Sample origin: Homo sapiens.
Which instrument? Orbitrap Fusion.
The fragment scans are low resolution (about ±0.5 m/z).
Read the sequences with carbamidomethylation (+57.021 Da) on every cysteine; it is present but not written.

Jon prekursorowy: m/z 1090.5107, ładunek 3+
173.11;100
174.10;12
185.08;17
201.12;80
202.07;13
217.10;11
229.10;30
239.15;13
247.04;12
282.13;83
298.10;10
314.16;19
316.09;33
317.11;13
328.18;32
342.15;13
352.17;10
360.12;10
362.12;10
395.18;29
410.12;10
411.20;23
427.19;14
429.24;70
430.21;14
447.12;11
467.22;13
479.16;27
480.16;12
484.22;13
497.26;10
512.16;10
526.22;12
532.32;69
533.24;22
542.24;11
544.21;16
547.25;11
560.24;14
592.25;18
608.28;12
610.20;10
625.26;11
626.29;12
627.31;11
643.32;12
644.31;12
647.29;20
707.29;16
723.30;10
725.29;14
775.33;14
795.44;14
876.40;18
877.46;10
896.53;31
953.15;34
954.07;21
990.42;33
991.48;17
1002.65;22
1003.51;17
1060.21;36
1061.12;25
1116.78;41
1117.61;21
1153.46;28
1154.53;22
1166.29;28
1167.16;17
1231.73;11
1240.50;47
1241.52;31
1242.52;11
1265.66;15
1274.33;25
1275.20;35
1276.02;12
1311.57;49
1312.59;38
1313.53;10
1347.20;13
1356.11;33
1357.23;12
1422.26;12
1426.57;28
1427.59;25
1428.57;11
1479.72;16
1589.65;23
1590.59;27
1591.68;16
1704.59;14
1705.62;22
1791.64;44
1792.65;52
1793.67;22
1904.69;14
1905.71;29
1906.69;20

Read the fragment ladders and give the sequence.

For the precursor at m/z 1090.5107 in charge state 3+, the neutral mass is 3268.510 Da.

y ladder as read from the C-terminus, with water plus a proton (19.018) as the base:
y(n) 185.08: +166.06 = a gap that this step does not resolve
y(n) 282.13: +97.05 = P
y(n) 395.18: +113.05 = L/I
y(n) 532.32: +137.14 = H
y(n) 647.29: +114.97 = D
y(n) 775.33: +128.04 = K/Q
y(n) 876.40: +101.07 = T
y(n) 990.42: +114.02 = N
y(n) 1153.46: +163.04 = Y
y(n) 1240.50: +87.04 = S
y(n) 1311.57: +71.07 = A
y(n) 1426.57: +115.00 = D
y(n) 1589.65: +163.08 = Y
y(n) 1704.59: +114.94 = D
y(n) 1791.64: +87.05 = S
y(n) 1904.69: +113.05 = L/I
Step from the last y ion to MH+: 1364.83 = a gap that this step does not resolve

b ladder as read from the N-terminus, with a proton (1.007) as the base:
b2 201.12: +200.11 = a gap (could be A + E, or L/I + S, or T + V, in either order)
b3 314.16: +113.04 = L/I
b4 429.24: +115.08 = D
b5 560.24: +131.00 = M
b6 723.30: +163.06 = Y

Across the two ladders, b 723.30 to the complement of y 1904.69: 642.53 = a gap that this step does not resolve

These steps get as far as [200.11 Da]LDMY[642.53 Da]LSDYDASYNT(K/Q)DHLP[166.06 Da], leaving the gaps open. I and L are not distinguished.

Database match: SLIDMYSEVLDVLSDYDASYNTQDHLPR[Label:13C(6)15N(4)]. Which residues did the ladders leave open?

200.11: SL, 200.116 by calculation
642.53: SEVLDV, 642.322 by calculation
166.06: R[Label:13C(6)15N(4)], 166.109 by calculation
Calculated mass 3268.511 Da; observed 3268.510 Da.

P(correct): 0.99
Annotation: 173.11 -> a2, 185.08 -> y1, 201.12 -> b2, 282.13 -> y2, 314.16 -> b3, 395.18 -> y3, 411.20 -> b4-H2O, 429.24 -> b4, 430.21 -> b4 iso1, 532.32 -> y4, 533.24 -> y4 iso1, 542.24 -> b5-H2O, 560.24 -> b5, 647.29 -> y5, 723.30 -> b6, 775.33 -> y6, 795.44 -> y13²⁺, 876.40 -> y7, 877.46 -> y7 iso1, 896.53 -> y15²⁺, 953.15 -> y16²⁺, 990.42 -> y8, 991.48 -> y8 iso1, 1002.65 -> y17²⁺, 1060.21 -> y18²⁺, 1116.78 -> y19²⁺, 1153.46 -> y9, 1154.53 -> y9 iso1, 1166.29 -> y20²⁺, 1240.50 -> y10, 1241.52 -> y10 iso1, 1274.33 -> y22²⁺, 1311.57 -> y11, 1312.59 -> y11 iso1, 1356.11 -> y23²⁺, 1426.57 -> y12, 1427.59 -> y12 iso1, 1589.65 -> y13, 1590.59 -> y13 iso1, 1704.59 -> y14, 1791.64 -> y15, 1792.65 -> y15 iso1, 1904.69 -> y16